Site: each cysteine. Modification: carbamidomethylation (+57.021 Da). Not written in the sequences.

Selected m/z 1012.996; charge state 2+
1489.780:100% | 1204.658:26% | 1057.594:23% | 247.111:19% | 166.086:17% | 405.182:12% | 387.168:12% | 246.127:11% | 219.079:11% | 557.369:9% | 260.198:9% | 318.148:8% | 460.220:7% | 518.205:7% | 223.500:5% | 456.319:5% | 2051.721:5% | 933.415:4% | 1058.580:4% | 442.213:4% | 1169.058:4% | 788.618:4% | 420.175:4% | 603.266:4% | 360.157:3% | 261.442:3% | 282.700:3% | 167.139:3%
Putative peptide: VM[Oxidation]ASMPGMFGGGLTDTPVIK
Estimated probability: 90%
Modified residues: oxidation on M2 | Backbone bonds with an ion: 9 of 19
Assignments: y2 +IK at 260.198 | y4 +PV at 456.319 | y5 +T at 557.369 | y11 at 1057.594 | y12 +F at 1204.658 | y15 +PGM at 1489.780 | b2 +VM[Oxidation] at 247.111 | b3 +A at 318.148 | b4 +S at 405.182 | b4-18 at 387.168 | b5-18 at 518.205 | M[Oxidation]A internal at 219.079

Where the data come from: Source species: Nitrososphaera viennensis EN76. Sample conditions: strain: EN76; material: cells; treatment: copper limitation (TETA chelator); time: 13 days; extract: TRIzol protein extract. The digest was prepared with trypsin. Mass spectrometer used: Q Exactive Plus. Fragment peaks have been charge-reduced to 1+ wherever their charge could be determined.